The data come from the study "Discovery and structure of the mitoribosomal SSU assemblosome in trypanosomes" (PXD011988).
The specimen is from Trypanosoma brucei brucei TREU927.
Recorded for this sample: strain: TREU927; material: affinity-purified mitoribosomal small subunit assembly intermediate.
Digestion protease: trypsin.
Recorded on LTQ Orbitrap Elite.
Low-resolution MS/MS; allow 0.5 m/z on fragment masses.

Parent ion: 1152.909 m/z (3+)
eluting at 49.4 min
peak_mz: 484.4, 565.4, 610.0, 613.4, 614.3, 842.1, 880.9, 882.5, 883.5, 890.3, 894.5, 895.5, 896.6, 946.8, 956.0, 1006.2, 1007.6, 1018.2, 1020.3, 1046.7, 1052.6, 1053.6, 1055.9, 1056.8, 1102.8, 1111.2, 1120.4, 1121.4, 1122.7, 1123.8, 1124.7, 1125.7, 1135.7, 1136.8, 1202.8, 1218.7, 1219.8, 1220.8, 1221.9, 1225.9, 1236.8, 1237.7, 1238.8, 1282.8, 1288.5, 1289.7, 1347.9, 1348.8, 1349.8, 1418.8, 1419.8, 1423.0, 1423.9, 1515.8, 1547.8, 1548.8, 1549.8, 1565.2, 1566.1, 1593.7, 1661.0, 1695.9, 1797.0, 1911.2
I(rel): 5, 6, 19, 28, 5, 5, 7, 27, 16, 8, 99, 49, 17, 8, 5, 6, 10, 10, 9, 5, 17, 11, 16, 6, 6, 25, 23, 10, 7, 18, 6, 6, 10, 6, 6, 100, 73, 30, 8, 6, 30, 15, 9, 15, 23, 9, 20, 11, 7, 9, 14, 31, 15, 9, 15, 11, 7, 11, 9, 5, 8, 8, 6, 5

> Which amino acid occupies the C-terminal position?
Residue: arginine (R).

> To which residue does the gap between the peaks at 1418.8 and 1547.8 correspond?
For a gap of 129.0, the match is glutamate (E), with residue mass 129.0.

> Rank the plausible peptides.
1. RVEVEPGDGIALGEGSETIEAEPNIPTMHVGPR [confident, 99%]

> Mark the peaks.
y11 at 1218.7 | y8 at 894.5 | y11 13C at 1219.8 | y8 13C at 895.5 | y28++ at 1423.0 | b12 at 1236.8 | b5 at 613.4 | b8 at 882.5 | y21++ or b22-H2O++ at 1111.2 | y25++ at 1288.5 | b22++ at 1120.4 | y12 at 1347.9 | y11++ or b12-H2O++ at 610.0 | b11 at 1123.8 | b10 at 1052.6 | b21++ at 1055.9 | b8 13C at 883.5 | b12 13C at 1237.7 | y14 at 1547.8 | b30++ at 1565.2 | b10 13C at 1053.6 | y12 13C at 1348.8 | y9 at 1007.6 | y19++ at 1018.2 | y13 at 1418.8 | b20++ at 1020.3 | y15 at 1661.0 | b17 at 1695.9 | b11 13C at 1124.7 | b18 at 1797.0 | b24++ at 1225.9 | y5 at 565.4 | b5 13C at 614.3 | b4 at 484.4 | b21-H2O++ at 1046.7

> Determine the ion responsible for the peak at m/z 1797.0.
Ion b18 is the peak at m/z 1797.0: the first 18 residues (RVEVEPGDGIALGEGSET), charge 1+.

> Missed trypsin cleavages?
Yes, 1: after R1.